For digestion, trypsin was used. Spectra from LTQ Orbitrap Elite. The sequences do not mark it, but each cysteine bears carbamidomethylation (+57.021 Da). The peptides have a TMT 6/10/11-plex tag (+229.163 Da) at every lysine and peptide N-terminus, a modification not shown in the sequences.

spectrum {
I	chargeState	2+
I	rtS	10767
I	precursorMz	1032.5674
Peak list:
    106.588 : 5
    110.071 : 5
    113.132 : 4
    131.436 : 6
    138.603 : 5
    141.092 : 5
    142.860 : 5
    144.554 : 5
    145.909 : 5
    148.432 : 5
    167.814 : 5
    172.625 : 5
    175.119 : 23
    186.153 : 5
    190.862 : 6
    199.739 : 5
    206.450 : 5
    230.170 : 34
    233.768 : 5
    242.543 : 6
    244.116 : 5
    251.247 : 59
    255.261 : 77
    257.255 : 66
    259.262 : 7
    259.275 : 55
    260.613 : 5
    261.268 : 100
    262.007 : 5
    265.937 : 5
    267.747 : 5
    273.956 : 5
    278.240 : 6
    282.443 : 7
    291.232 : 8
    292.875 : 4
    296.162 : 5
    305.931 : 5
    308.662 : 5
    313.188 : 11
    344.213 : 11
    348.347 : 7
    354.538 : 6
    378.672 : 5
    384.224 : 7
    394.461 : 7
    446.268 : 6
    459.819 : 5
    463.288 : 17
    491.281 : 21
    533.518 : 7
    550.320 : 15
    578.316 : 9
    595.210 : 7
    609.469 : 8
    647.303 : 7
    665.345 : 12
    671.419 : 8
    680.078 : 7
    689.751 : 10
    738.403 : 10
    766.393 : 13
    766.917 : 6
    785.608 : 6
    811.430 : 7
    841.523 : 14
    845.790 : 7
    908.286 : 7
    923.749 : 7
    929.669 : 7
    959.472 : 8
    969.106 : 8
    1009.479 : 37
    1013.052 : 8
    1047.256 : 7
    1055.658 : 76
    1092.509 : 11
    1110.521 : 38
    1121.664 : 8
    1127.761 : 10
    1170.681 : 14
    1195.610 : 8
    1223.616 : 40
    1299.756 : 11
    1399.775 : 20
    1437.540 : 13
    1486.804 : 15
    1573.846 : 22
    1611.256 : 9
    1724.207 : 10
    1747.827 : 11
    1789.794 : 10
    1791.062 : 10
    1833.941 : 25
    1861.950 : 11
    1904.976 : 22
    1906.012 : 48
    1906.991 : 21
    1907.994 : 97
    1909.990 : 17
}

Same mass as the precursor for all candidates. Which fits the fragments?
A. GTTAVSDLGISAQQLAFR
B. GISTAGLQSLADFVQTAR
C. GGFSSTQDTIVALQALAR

The answer is C.

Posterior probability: 99%
Assigned peaks: 175.119 [y1], 671.419 [y6], 841.523 [y8], 1055.658 [y10], 1170.681 [y11], 1399.775 [y13], 1573.846 [y15], 344.213 [b2], 491.281 [b3], 578.316 [b4], 665.345 [b5], 766.393 [b6], 1009.479 [b8], 1110.521 [b9], 1223.616 [b10], 1092.509 [b9-H2O], 463.288 [a3], 550.320 [a4], 738.403 [a6], 1195.610 [a10], 313.188 [int ALQ], 384.224 [int ALQA], 230.170 [whole tag]